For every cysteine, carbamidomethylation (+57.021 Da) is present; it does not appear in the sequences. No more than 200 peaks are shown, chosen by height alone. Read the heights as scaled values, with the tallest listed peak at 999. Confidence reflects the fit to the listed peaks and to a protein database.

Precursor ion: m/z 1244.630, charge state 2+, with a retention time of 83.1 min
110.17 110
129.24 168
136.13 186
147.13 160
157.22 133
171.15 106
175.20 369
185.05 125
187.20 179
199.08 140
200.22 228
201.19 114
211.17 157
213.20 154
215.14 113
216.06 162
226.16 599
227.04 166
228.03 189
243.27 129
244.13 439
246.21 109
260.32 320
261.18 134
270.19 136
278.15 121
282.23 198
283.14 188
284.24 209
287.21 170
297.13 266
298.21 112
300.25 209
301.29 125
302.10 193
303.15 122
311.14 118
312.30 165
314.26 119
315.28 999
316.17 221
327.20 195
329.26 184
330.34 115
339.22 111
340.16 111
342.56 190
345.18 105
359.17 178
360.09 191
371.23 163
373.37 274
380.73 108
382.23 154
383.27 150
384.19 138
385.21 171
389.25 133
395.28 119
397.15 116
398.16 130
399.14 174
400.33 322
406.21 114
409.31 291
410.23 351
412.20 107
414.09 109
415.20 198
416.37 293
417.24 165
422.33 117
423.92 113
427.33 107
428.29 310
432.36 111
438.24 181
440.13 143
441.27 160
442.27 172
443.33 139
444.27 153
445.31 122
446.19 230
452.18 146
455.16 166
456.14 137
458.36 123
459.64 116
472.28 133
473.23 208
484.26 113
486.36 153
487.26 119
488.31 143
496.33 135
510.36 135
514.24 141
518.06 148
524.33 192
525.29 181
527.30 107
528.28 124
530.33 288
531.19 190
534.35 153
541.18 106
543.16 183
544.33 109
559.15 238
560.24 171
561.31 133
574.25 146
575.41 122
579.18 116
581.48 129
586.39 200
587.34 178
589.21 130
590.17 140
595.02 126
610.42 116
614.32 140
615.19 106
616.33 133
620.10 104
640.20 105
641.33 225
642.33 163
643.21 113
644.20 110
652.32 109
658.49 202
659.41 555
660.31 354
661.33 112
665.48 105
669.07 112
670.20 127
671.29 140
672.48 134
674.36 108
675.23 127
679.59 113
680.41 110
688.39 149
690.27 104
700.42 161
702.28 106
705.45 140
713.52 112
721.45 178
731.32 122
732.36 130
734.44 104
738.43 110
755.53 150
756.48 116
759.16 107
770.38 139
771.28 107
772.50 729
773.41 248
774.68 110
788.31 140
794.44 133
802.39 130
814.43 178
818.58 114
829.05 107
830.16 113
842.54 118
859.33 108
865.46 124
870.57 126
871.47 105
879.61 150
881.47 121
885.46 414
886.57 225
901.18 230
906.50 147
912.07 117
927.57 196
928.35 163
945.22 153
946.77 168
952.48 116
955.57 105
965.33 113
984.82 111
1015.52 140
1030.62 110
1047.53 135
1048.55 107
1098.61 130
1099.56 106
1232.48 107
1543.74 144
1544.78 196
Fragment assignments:
315.28,b4
772.50,y7
226.16,b3-H2O
659.41,y6
244.13,b3
885.46,y8
410.23,b5-H2O
400.33,a5
260.32,y2
428.29,b5
416.37,y4
530.33,y5
773.41,y7 13C
886.57,y8 13C
136.13,immonium Y
287.21,a4
147.13,y1
1098.61,y10
Likeliest peptide: GSVAIDDEGTPGQYNVLIENGVLK [0.99]
PTMs: none
Monoisotopic mass: 2487.2493 Da
Intensity explained: 20%
Bonds covered: 11 of 23
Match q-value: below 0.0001
Observed mass: 2487.245 Da
Residues whose order the peaks leave open: G1-V3, D6-Y14, N15-V16, G21-V22

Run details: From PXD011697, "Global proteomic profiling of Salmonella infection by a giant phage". Organism: Salmonella phage SPN3US. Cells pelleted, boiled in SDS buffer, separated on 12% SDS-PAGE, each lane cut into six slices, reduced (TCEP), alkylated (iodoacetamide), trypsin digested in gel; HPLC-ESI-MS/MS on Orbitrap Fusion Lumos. Sample conditions: material: cells; medium: M9CA medium with glucose. Protein digestion was performed with trypsin. Instrument = Orbitrap Fusion Lumos. MS2 resolution: low (0.5 m/z tolerance).